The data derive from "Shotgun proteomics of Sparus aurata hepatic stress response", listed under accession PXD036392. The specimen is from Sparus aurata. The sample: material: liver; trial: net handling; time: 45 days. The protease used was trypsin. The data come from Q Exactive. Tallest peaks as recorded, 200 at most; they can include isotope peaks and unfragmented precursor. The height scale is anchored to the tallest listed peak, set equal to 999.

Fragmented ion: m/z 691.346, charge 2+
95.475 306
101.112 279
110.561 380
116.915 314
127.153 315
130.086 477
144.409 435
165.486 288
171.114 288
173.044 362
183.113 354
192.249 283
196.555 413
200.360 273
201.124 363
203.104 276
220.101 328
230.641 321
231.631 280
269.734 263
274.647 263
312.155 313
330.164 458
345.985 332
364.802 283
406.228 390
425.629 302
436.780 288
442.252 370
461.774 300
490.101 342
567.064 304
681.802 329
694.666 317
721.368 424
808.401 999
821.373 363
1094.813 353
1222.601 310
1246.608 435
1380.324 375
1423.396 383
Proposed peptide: VTEMISSLDSATK
Confidence: very likely, 90%
Close rivals: none found
Share of listed intensity explained: 25%; Bond coverage: 5 of 12; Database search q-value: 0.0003; Protein: Serpin family A member 10 (SERPINA10, A0A671W5J0); Taxon: Sparus aurata; Precursor neutral mass: 1380.677 Da; Residues the ladder does not order: V1-T2, M4-I5, S7-D9, S10-K13
Explained peaks:
y8+	808.40
y1-NH3+	130.09
b3+	330.16
y7+	721.37
y4+	406.23
b2+	201.12
b2-H2O+	183.11
b3-H2O+	312.16